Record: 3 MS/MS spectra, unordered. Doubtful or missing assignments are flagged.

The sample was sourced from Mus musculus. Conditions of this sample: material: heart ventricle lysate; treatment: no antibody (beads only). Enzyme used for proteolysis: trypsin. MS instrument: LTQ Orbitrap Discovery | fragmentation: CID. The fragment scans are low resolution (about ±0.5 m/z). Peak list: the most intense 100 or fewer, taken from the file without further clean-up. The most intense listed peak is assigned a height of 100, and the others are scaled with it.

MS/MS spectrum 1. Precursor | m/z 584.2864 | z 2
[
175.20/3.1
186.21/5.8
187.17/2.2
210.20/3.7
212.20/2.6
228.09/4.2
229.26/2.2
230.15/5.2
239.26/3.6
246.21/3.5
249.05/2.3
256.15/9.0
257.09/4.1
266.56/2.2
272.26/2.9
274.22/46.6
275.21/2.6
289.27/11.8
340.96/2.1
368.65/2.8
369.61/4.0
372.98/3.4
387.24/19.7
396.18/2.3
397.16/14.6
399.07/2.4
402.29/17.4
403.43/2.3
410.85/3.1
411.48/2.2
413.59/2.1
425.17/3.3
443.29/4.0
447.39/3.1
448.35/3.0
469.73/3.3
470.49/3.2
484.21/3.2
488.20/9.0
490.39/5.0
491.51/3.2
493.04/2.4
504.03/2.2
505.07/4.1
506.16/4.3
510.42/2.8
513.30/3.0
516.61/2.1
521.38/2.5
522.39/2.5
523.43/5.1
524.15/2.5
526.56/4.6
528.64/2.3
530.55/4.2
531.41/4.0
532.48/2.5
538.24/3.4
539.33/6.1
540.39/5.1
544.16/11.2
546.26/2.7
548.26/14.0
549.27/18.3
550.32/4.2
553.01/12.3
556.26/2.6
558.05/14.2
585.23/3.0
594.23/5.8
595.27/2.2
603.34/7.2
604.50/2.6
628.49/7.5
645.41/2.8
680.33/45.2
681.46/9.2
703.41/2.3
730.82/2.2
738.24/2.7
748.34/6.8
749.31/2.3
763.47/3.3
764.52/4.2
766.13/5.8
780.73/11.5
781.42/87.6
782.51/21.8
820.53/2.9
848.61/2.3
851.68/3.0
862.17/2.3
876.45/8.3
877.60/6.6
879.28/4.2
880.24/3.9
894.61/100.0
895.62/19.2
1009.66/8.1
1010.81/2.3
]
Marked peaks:
| m/z | ion |
|---|---|
| 175.20 | y1 |
| 289.27 | y2 |
| 402.29 | y3 |
| 680.33 | y5 |
| 781.42 | y6 |
| 894.61 | y7 |
| 1009.66 | y8 |
| 274.22 | b2 |
| 387.24 | b3 |
| 488.20 | b4 |
| 603.34 | b5 |
| 548.26 | y4-NH3 |
| 763.47 | y6-H2O |
| 876.45 | y7-H2O |
| 256.15 | b2-H2O |
| 748.34 | b6-H2O |
| 246.21 | a2 |
| 403.43 | y3 M+1 |
| 604.50 | b5 M+1 |
| 681.46 | y5 M+1 |
| 749.31 | b6-H2O M+1 |
| 782.51 | y6 M+1 |
| 895.62 | y7 M+1 |
| 1010.81 | y8 M+1 |
Hits:
1. (cam)-TDLTDYLNR - 0.80
2. none of these - 0.20
Measured neutral mass: 1166.558 Da

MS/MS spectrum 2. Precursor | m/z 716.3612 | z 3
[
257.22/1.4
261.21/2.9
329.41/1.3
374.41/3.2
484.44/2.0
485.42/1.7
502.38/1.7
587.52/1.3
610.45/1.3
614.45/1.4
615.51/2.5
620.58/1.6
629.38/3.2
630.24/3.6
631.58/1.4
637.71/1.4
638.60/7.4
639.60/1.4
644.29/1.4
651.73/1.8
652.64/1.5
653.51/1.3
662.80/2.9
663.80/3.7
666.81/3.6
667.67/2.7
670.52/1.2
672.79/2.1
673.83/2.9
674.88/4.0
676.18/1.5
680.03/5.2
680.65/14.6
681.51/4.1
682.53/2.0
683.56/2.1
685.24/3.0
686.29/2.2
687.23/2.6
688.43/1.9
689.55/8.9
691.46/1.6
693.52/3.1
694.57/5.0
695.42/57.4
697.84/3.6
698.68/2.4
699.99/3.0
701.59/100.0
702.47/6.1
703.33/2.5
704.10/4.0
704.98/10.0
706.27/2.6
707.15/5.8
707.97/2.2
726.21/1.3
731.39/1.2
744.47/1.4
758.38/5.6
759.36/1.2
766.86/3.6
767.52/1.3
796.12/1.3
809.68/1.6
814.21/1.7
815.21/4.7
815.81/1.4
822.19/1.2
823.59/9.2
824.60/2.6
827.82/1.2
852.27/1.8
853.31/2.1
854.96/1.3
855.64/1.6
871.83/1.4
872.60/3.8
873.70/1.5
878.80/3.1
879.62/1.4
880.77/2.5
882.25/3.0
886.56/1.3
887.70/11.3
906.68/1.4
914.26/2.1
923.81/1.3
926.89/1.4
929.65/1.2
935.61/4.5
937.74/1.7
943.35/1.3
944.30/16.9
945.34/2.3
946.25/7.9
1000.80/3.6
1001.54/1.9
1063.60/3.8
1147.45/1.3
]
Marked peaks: no assignments
Hits: none found
Measured neutral mass: 2146.062 Da

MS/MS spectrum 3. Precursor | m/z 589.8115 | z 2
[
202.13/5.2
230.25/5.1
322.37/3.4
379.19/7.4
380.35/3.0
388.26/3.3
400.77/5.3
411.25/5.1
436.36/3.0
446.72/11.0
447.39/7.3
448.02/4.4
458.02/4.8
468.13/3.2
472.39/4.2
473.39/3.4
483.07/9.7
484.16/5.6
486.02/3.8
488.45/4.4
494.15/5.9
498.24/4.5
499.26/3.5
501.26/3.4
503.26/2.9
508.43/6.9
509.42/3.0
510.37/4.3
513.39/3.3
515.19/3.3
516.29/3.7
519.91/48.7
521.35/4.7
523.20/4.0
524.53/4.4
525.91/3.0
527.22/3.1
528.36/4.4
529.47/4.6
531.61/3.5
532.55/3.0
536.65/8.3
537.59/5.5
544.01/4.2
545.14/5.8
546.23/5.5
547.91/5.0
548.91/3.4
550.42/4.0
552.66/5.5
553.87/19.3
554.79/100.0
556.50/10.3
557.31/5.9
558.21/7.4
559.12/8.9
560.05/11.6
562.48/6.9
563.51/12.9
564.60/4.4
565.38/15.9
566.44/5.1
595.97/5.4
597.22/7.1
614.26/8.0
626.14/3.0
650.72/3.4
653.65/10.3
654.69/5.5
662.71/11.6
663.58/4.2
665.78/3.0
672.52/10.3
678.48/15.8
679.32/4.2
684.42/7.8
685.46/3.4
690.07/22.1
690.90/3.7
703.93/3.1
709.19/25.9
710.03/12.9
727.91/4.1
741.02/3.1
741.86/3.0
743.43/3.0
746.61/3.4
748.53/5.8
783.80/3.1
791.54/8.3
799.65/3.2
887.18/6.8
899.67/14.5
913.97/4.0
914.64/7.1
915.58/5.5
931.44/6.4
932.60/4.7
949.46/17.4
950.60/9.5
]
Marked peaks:
| m/z | ion |
|---|---|
| 508.43 | y4 |
| 565.38 | y5 |
| 678.48 | y6 |
| 791.54 | y7 |
| 949.46 | y9 |
| 230.25 | b2 |
| 388.26 | b4 |
| 501.26 | b5 |
| 509.42 | y4 M+1 |
| 566.44 | y5 M+1 |
| 679.32 | y6 M+1 |
| 950.60 | y9 M+1 |
Hits:
1. (cam)-TAGTLLGEGFR - 0.75
2. none of these - 0.25
Measured neutral mass: 1177.608 Da